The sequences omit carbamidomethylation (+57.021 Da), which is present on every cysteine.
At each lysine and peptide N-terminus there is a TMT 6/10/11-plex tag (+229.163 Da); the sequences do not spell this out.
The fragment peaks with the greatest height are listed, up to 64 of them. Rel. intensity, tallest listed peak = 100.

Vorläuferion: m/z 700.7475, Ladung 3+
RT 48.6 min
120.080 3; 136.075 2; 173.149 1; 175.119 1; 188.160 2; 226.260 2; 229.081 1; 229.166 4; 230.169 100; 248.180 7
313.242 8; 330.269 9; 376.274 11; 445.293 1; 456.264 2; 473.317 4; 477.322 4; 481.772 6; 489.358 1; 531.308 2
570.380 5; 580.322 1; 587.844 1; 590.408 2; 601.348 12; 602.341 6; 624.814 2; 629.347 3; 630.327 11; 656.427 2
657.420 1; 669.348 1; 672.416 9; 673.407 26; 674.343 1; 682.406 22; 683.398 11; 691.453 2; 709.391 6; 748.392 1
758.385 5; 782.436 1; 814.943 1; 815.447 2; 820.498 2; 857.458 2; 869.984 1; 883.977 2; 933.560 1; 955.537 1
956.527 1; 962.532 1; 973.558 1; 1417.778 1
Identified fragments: 376.274 (y(1) +K); 570.380 (y(3) +PP); 962.532 (b(4)); 481.772 (b(4)^2+); 531.308 (b(5)^2+ +V); 587.844 (b(6)^2+ +L); 1417.778 (b(8) +QD); 709.391 (b(8)^2+); 230.169 (intact tag)
Proposed peptide: MKEDVLQDLPPK, probability 90%
Formula: C86[13C]12H165N18[15N]3O26S | Monoisotopic mass: 2099.2269 Da | Protein: TATA-binding protein-associated factor 172 (BTAF1, O14981) | Protein positions: 1504-1515 | Organism: Homo sapiens | Neutral mass: 2099.221 Da | Order not fixed by the main ion series: M1-D4, Q7-D8

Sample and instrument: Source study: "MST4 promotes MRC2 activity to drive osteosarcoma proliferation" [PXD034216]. In terms of species, the sample is from Homo sapiens. Sample details: strain: SaOS-2; material: osteosarcoma cells; tmt mix: MST4 overexpression and empty vector control, three replicates each. For digestion, trypsin was used. Which instrument and fragmentation? Orbitrap Fusion and HCD.